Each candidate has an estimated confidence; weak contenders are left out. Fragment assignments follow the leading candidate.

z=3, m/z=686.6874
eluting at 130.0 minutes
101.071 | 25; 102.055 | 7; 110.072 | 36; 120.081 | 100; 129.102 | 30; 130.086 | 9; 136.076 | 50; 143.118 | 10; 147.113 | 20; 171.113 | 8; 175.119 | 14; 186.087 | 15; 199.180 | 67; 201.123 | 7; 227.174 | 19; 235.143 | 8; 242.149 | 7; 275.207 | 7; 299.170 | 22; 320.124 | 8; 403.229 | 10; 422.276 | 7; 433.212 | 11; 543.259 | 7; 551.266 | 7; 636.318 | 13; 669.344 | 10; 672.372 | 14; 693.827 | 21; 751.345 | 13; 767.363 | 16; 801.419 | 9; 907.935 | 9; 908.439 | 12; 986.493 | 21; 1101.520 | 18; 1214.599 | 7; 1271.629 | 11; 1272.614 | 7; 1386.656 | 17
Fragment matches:
147.113  y(1) +K
275.207  y(2) +K
422.276  y(3) +F
672.372  y(5) +SY
801.419  y(6) +E
986.493  y(8) +GQ
1101.520  y(9) +D
551.266  y(9)++
1214.599  y(10) +L
1271.629  y(11) +G
636.318  y(11)++
1386.656  y(12) +D
693.827  y(12)++
767.363  y(13)++ +F
227.174  b(2) +LI
129.102  y(1)-H2O
130.086  y(1)-NH3
907.935  y(16)-NH3++
199.180  a(2)
143.118  internal GL-CO
171.113  internal GL
186.087  internal QG
242.149  internal IQ
299.170  internal IQG
320.124  internal FDG
101.071  imm(Q)
102.055  imm(E)
120.081  imm(F)
136.076  imm(Y)
908.439  y(16)-NH3++ iso1
Call: LIQGLFDGLDGQESYFKK
How sure: 99%
Competing matches: n/a
Mods: none
Chemical formula: C95H144N22O29
Calculated monoisotopic mass: 2057.0470 Da
Explained intensity: 83%
Bond coverage: 12 of 17
Observed mass: 2057.040 Da
Stretches of unproven order: Q3-L5, G11-Q12, S14-Y15

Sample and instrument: Species of origin: Aedes aegypti aegypti. Conditions of this sample: material: eggshell from mature ovarian follicles; extract: 6 M guanidine hydrochloride extraction, gel band; time: 4 days after blood meal. Proteins were cut into peptides with trypsin. Instrument used: Q Exactive Plus.